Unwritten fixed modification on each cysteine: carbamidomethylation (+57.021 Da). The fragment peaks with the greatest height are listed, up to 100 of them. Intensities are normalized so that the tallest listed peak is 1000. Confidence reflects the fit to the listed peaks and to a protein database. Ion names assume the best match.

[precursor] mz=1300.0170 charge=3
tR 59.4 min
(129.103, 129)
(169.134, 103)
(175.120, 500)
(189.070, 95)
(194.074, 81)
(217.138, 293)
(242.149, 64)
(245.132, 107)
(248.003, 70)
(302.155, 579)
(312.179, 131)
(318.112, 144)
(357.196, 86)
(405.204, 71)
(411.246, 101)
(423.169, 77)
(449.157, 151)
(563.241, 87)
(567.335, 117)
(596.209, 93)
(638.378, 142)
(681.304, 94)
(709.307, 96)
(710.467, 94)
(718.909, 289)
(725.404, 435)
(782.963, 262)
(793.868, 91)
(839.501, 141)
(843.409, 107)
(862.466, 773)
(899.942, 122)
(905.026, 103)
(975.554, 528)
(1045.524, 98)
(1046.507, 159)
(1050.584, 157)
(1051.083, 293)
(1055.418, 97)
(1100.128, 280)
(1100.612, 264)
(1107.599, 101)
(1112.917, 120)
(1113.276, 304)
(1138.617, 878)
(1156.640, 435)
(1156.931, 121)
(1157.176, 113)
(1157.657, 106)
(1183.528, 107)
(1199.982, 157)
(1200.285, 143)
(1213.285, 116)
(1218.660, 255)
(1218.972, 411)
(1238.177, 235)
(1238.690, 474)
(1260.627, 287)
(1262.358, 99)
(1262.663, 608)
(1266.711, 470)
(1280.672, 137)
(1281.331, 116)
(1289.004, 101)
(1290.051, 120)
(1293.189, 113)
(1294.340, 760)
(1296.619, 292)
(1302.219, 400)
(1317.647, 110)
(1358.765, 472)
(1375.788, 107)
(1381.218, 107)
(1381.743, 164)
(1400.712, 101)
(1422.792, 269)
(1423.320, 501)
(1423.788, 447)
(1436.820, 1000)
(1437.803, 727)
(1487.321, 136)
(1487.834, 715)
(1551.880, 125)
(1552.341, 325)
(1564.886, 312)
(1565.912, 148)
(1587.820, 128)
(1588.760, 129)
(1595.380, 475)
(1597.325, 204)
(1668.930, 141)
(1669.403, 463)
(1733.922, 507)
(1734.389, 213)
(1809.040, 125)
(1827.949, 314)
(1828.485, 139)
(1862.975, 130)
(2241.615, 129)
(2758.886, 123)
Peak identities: y1+ = 175.120 | int(MG) = 189.070 | a2+ = 217.138 | int(IQ) = 242.149 | b2+ = 245.132 | b3+ = 302.155 | y2+ = 312.179 | int(GME) = 318.112 | y3+ = 411.246 | int(YQM) = 423.169 | int(MGME) = 449.157 | y5+ = 567.335 | y6+ = 638.378 | b6+ = 709.307 | y13++ = 718.909 | y7+ = 725.404 | y14++ = 782.963 | b13++ = 793.868 | y15++ = 839.501 | y8+ = 862.466 | b15++ = 899.942 | y16++ = 905.026 | y9+ = 975.554 | y18++ = 1050.584 | y18++ iso1 = 1051.083 | y19++ = 1100.128 | y10+ = 1138.617 | y20++ = 1156.640 | y21++ = 1238.177 | y11+ = 1266.711 | p-NH3+++ = 1294.340 | y22++ = 1302.219 | y23++ = 1358.765 | y24++ = 1422.792 | y13+ = 1436.820 | y25++ = 1487.321 | y26++ = 1551.880 | y14+ = 1564.886 | y27++ = 1595.380 | y28++ = 1668.930 | y16+ = 1809.040
Best match: IMGMEFSEEKIQYLVYQMLKGLKYIHSAGVVHR
Certainty: 0.99
Modified residues: none; Formula: C178H281N45O47S3; Theoretical neutral mass: 3897.0144 Da; Error: +3.8 ppm; Cleavages seen: 27 of 32; Protein match: Mitogen-activated protein kinase 13 (MAPK13, O15264); Position in protein: 117-149; Order not shown by the fragments: I1-M2, M4-E5, Y16-Q17, G21-L22, G29-V30

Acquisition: In terms of species, the sample is from Homo sapiens. Cleaved with trypsin. Fragment ions were generated by HCD.